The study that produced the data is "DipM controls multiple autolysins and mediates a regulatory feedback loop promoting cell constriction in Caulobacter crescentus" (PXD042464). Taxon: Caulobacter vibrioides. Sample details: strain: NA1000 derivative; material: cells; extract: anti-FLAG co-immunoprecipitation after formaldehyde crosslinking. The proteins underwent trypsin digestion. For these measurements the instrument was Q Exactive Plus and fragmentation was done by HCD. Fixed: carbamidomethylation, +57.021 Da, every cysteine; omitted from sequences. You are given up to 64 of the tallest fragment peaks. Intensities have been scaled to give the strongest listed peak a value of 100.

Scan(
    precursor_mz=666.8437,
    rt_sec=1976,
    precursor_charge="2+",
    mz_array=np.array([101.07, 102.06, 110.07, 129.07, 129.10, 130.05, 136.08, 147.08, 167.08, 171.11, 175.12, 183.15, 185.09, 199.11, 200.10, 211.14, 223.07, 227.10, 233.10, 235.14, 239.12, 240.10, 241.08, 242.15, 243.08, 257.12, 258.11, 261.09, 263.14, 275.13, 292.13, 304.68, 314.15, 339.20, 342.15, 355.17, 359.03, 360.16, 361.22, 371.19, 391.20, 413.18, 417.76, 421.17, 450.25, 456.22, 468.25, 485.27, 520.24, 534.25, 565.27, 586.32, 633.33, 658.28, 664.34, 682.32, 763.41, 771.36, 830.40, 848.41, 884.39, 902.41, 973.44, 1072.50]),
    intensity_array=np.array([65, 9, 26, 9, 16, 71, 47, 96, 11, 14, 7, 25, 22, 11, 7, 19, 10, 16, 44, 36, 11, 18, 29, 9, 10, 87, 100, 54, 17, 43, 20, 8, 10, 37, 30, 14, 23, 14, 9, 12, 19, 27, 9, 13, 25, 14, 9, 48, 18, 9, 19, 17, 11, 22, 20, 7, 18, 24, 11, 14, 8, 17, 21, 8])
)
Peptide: VYQELNTPIQQ 99%
Modifications: none | Chemical formula: C59H93N15O20 | Matched intensity: 52% | Backbone bonds with an ion: 8 of 10 | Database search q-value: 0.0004 | From protein: OmpH-like outer membrane protein (CCNA_01991, A0A0H3C992) | Residues: 140-150 | Organism: Caulobacter vibrioides | Observed mass: 1331.673 Da | Cleavage: one end was not made by the enzyme | Residues whose order the peaks leave open: V1-Y2, P8-I9
Peaks accounted for:
m/z 101.07: imm Q
m/z 102.06: imm E
m/z 129.07: y1-18
m/z 130.05: y1-17
m/z 136.08: imm Y
m/z 147.08: y1
m/z 235.14: a2
m/z 257.12: y2-18
m/z 258.11: y2-17
m/z 263.14: b2
m/z 275.13: y2
m/z 339.20: int PIQ
m/z 371.19: y3-17
m/z 391.20: b3
m/z 421.17: int YQE
m/z 468.25: y4-17
m/z 485.27: y4
m/z 520.24: b4
m/z 534.25: int YQEL
m/z 586.32: y5
m/z 633.33: b5
m/z 830.40: b7-18
m/z 848.41: b7